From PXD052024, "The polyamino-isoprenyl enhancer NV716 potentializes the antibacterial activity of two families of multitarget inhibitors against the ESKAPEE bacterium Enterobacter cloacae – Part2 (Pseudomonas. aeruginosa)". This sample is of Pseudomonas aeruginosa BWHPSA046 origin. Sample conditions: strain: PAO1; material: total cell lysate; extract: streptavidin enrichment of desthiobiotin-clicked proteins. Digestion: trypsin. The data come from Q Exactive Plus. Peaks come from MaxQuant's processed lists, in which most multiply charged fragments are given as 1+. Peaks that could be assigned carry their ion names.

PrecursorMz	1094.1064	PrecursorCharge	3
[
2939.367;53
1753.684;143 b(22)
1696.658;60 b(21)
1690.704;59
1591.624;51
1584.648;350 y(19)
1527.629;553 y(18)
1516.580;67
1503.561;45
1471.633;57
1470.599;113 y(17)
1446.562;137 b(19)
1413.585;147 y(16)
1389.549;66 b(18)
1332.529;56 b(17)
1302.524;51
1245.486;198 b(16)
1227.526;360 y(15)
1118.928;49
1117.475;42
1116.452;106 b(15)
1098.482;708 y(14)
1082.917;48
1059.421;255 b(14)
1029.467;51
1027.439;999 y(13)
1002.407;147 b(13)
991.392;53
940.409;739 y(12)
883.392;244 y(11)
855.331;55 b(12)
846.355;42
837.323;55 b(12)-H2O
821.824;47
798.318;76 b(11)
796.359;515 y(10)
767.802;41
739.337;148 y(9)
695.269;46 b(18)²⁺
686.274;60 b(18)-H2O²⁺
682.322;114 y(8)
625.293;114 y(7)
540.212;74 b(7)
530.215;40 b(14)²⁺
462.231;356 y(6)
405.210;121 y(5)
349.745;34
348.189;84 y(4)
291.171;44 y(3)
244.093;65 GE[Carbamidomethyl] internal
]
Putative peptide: GGSGGSHGGGSGFGGESGGSYGGGE[Carbamidomethyl]EASGSGGGYGGGSGK
P(correct): 75%
Close rivals: nothing close
Precursor neutral mass: 3279.297 Da